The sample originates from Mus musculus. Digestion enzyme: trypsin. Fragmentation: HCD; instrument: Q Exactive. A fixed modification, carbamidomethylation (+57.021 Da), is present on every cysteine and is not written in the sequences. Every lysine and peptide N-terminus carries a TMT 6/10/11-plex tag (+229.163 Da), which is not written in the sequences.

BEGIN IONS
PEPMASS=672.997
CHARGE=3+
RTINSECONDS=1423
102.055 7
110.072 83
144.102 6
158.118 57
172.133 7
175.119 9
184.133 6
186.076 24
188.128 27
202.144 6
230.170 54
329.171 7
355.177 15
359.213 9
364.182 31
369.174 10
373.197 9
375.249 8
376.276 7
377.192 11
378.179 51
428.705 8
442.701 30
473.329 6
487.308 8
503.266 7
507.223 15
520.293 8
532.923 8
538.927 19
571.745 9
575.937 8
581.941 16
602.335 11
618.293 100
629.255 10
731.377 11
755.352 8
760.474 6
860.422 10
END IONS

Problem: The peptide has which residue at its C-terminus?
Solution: A (alanine).

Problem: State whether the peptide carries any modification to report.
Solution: None.

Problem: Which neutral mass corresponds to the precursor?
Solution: 2015.969 Da, which is the difference m/z − 1.00728 multiplied by 3.

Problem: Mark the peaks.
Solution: 760.47 -> y(5), 359.21 -> b(1), 503.27 -> b(3), 618.29 -> b(4), 755.35 -> b(5), 378.18 -> b(5)^2+, 442.70 -> b(6)^2+, 507.22 -> b(7)^2+, 571.75 -> b(8)^2+, 629.26 -> b(9)^2+, 369.17 -> b(5)-H2O^2+, 487.31 -> int(KE), 602.34 -> int(EDK), 731.38 -> int(EEDK), 102.06 -> imm E, 110.07 -> imm H, 230.17 -> tag ion

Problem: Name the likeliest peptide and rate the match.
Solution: ESGDHEEEDKEIAA (99%)